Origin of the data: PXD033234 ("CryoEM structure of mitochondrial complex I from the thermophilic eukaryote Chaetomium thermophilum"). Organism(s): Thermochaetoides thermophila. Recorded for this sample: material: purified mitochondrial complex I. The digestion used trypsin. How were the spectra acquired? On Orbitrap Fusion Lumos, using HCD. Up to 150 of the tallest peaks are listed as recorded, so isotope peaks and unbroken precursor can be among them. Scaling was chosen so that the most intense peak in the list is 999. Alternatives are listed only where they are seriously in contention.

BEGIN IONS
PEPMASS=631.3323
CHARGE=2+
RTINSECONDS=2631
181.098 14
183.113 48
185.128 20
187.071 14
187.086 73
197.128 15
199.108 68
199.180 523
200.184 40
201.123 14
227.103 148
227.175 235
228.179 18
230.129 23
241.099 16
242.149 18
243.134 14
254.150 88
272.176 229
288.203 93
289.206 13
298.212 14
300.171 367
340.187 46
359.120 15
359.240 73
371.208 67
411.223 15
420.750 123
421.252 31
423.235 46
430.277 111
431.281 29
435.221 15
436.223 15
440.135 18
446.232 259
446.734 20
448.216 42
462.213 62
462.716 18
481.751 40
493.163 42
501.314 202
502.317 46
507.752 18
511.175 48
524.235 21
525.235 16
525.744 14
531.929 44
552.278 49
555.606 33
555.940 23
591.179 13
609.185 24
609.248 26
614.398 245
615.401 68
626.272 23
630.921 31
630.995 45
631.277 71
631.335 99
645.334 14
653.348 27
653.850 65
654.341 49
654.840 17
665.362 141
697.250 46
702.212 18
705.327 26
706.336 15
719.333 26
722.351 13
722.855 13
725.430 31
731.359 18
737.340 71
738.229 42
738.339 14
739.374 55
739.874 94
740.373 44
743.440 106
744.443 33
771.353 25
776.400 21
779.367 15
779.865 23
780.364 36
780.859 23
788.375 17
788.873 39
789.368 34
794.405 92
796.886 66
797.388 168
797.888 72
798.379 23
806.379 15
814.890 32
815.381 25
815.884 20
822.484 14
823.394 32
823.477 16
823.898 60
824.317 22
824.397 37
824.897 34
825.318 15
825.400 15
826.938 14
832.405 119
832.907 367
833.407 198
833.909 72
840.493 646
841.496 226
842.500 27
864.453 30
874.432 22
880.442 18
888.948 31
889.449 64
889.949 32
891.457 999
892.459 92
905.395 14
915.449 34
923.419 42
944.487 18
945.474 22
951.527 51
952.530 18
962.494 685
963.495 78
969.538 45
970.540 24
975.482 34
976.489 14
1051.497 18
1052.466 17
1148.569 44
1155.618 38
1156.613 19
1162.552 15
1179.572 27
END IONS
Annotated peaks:
423.235 y3
552.278 y4
665.362 y5
794.405 y6
891.457 y7
446.232 y7^2
962.494 y8
481.751 y8^2
1148.569 y9
300.171 b2
371.208 b3
776.400 y6-H2O
874.432 y7-NH3
944.487 y8-H2O
945.474 y8-NH3
272.176 a2
631.335 parent^2
340.187 int(PEI)
411.223 int(APEI)
446.734 y7^2 isotope
892.459 y7 isotope
963.495 y8 isotope
Candidate: LWAPEIETFR [0.99]
Molecular formula: C60H88N14O16
Monoisotopic mass: 1260.6503 Da
Precursor mass error: -0.2 ppm
Matched intensity: 33%
Cleavages seen: 7 of 9
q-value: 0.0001
Protein's organism: Chaetomium thermophilum
Precursor neutral mass: 1260.650 Da